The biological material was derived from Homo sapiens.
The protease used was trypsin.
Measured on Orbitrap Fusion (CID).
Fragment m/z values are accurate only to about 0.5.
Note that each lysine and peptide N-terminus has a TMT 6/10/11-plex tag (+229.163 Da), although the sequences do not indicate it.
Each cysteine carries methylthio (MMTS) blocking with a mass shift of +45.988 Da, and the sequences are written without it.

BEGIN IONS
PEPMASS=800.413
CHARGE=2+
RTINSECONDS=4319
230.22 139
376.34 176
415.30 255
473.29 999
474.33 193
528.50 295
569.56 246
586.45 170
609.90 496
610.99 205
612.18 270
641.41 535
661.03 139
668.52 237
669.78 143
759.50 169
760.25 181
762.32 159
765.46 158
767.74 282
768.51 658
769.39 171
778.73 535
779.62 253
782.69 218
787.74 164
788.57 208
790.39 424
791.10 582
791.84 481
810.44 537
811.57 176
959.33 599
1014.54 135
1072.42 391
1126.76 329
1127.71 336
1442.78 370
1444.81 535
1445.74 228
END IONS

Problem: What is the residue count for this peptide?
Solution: 10 residues long.

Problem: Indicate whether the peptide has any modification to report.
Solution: None.

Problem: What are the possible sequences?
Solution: GQLLCPTCSK, almost certain

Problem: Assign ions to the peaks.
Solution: 376.34 (y1+), 415.30 (b2+), 528.50 (b3+), 612.18 (y3+), 641.41 (b4+), 762.32 (a5+), 790.39 (b5+), 791.10 (precursor-H2O++), 810.44 (y5+), 811.57 (y5+ iso1), 959.33 (y6+), 1072.42 (y7+)

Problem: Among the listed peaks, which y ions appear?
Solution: y1, y3, y5, y6 and y7.

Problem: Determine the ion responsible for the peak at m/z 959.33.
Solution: That's y6+ at m/z 959.33, in other words the last 6 residues (CPTCSK), charge 1+.

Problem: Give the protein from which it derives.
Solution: LIM and cysteine-rich domains protein 1 (LMCD1, Q9NZU5), residues 352 to 361.

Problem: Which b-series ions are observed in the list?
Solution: b2, b3, b4 and b5.